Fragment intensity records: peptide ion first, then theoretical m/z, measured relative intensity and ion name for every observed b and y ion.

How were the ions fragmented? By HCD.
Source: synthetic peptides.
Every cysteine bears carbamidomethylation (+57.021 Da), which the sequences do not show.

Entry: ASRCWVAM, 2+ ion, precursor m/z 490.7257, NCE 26
150.058 465 y(1)
221.095 499 y(2)
331.147 51 b(5) 2+
380.682 201 b(6) 2+
416.200 143 b(7) 2+
661.287 183 b(5)
760.356 999 b(6)
831.393 465 b(7)

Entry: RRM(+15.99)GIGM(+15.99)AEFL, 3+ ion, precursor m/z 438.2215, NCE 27
132.102 283 y(1)
279.170 145 y(2)
344.190 23 b(6) 2+
417.707 115 b(7) 2+
453.226 219 b(8) 2+
517.747 999 b(9) 2+
591.281 448 b(10) 2+

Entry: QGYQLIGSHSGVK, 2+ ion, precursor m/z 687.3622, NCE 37
147.113 237 y(1)
186.087 277 b(2)
303.203 107 y(3)
349.151 771 b(3)
390.235 369 y(4)
477.209 87 b(4)
527.294 254 y(5)
614.326 157 y(6)
671.347 999 y(7)
784.431 755 y(8)
897.515 414 y(9)
1025.574 92 y(10)
1245.659 51 y(12)

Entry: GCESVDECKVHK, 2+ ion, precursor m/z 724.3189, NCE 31
147.113 222 y(1)
218.059 881 b(2)
284.172 494 y(2)
347.102 333 b(3)
383.240 194 y(3)
434.134 220 b(4)
458.221 62 y(7) 2+
507.755 37 y(8) 2+
511.335 107 y(4)
533.202 77 b(5)
551.271 289 y(9) 2+
615.793 428 y(10) 2+
648.229 65 b(6)
651.266 303 b(11) 2+
671.366 228 y(5)
695.808 182 y(11) 2+
800.408 409 y(6)
915.435 999 y(7)
1014.504 373 y(8)
1065.398 58 b(9)
1101.536 751 y(9)
1164.466 347 b(10)
1230.578 409 y(10)
1301.525 154 b(11)

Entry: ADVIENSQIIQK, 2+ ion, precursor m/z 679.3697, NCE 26
147.113 243 y(1)
187.071 130 b(2)
275.171 287 y(2)
286.140 999 b(3)
388.255 352 y(3)
399.224 262 b(4)
501.340 155 y(4)
528.266 188 b(5)
536.803 177 y(9) 2+
586.338 113 y(10) 2+
629.398 73 y(5)
642.309 83 b(6)
716.430 245 y(6)
729.341 65 b(7)
830.473 496 y(7)
857.400 57 b(8)
959.516 870 y(8)
970.484 104 b(9)
1072.600 388 y(9)
1083.568 56 b(10)
1211.627 33 b(11)

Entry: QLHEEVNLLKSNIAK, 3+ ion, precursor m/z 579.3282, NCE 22
147.113 220 y(1)
218.150 45 y(2)
242.150 198 b(2)
330.706 66 y(6) 2+
379.209 88 b(3)
387.248 67 y(7) 2+
425.706 36 b(7) 2+
443.790 28 y(8) 2+
482.248 65 b(8) 2+
500.811 28 y(9) 2+
532.309 126 y(5)
550.345 142 y(10) 2+
614.867 121 y(11) 2+
637.294 47 b(5)
646.354 37 b(11) 2+
660.404 216 y(6)
679.388 341 y(12) 2+
703.375 29 b(12) 2+
747.917 999 y(13) 2+
759.917 67 b(13) 2+
773.488 107 y(7)
795.436 131 b(14) 2+
850.405 36 b(7)
963.489 71 b(8)
1076.573 53 b(9)

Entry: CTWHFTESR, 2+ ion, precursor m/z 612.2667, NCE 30
175.119 400 y(1)
262.086 325 b(2)
262.151 370 y(2)
388.688 481 y(6) 2+
448.165 107 b(3)
481.728 397 y(7) 2+
492.241 356 y(4)
532.251 67 y(8) 2+
585.224 89 b(4)
639.310 999 y(5)
732.292 65 b(5)
776.369 971 y(6)
962.448 506 y(7)

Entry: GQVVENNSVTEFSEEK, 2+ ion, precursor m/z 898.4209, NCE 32
147.113 39 y(1)
186.087 999 b(2)
276.155 78 y(2)
285.156 651 b(3)
384.224 72 b(4)
405.198 42 y(3)
492.230 208 y(4)
513.267 25 b(5)
639.298 204 y(5)
642.291 5 y(11) 2+
741.353 8 b(7)
768.341 99 y(6)
805.881 3 y(14) 2+
828.385 5 b(8)
869.389 278 y(7)
968.457 90 y(8)
1055.489 126 y(9)
1169.532 89 y(10)
1283.575 140 y(11)
1412.618 184 y(12)
1511.686 110 y(13)
1610.754 22 y(14)